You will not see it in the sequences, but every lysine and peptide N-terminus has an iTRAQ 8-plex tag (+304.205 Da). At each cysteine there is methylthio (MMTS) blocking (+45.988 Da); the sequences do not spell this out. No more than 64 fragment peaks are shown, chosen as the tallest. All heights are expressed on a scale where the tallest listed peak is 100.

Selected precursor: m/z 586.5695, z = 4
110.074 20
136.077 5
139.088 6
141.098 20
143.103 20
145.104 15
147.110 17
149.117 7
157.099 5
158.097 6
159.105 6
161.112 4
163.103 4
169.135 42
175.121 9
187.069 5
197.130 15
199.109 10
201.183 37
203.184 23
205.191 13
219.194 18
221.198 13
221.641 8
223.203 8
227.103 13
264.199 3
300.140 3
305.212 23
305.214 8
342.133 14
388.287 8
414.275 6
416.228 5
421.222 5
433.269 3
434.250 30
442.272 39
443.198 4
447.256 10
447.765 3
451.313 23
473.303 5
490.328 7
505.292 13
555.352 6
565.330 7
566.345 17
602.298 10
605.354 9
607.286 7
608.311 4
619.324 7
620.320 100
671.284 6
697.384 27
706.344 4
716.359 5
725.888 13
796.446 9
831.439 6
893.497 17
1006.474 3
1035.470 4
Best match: EADPEDGKPVMDK
How sure: secure
Other contenders: none close
Modified residues: only the fixed ones
Molecular formula: C80[13C]21H167N24[15N]3O33S
Theoretical neutral mass: 2342.2556 Da
Precursor mass error: -2.9 ppm
Explained intensity: 37%
Bonds covered: 8 of 12
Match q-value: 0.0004
Protein match: Calpastatin (CAST, P20810)
Order not fixed by the main ion series: P4-K8
Fragment assignments:
intact tag 305.212
b1 434.250
int PVMD 443.198
y5(2+) 447.256
y1 451.313
b2 505.292
y2 566.345
b3-H2O 602.298
int DGK 605.354
b3 620.320
y3 697.384
b8(2+) 725.888
y4 796.446
y5 893.497

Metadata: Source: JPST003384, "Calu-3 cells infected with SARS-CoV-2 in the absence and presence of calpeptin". The sample was taken from Homo sapiens. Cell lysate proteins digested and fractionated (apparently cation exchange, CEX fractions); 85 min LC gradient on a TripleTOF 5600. Recorded for this sample: strain: Calu-3; material: cells. Proteins were proteolysed with trypsin. The instrument used was TripleTOF 5600.